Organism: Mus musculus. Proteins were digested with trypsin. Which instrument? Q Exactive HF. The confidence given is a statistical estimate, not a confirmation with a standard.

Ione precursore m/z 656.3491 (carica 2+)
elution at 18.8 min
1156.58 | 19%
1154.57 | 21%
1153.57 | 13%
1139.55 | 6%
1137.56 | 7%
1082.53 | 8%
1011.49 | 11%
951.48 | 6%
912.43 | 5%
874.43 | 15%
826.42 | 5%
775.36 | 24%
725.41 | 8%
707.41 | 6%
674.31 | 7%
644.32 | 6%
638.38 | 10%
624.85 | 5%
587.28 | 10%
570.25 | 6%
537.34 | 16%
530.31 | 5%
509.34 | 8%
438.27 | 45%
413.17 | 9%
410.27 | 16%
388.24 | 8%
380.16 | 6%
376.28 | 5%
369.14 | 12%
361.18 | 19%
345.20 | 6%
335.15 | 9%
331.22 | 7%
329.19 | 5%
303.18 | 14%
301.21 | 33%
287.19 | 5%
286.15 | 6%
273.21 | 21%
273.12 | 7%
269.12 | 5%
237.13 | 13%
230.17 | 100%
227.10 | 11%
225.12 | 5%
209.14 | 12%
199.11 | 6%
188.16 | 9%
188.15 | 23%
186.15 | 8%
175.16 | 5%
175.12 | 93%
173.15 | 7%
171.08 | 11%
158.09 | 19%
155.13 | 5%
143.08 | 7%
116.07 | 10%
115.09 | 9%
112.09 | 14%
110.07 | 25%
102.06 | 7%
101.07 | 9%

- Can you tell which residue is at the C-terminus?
  Arginine [R].

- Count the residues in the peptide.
  It has 10 residues.

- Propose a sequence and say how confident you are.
  [+229.1629]-AHVTSPEADR
Posterior probability: 99%

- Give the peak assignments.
  175.12 y1
361.18 y3
587.28 y5
674.31 y6
775.36 y7
874.43 y8
1011.49 y9
301.21 b1
438.27 b2
537.34 b3
638.38 b4
725.41 b5
158.09 y1-17
273.12 y2-17
570.25 y5-17
707.41 b5-18
273.21 a1
410.27 a2
509.34 a3
199.11 int PE-28
209.14 int HV-28
227.10 int PE
237.13 int HV
413.17 int PEAD
102.06 immonium E
110.07 immonium H
112.09 immonium R-17
230.17 whole tag

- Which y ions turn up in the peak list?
  y1, y3, y5, y6, y7, y8 and y9.

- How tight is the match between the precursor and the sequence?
  The calculated value is m/z 656.3464, and the resulting error is +4.2 ppm.

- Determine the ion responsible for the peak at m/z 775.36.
  Ion: y7. m/z: 775.36. Corresponds to the last 7 residues (TSPEADR), charge 1+.

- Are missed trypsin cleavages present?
  It has none.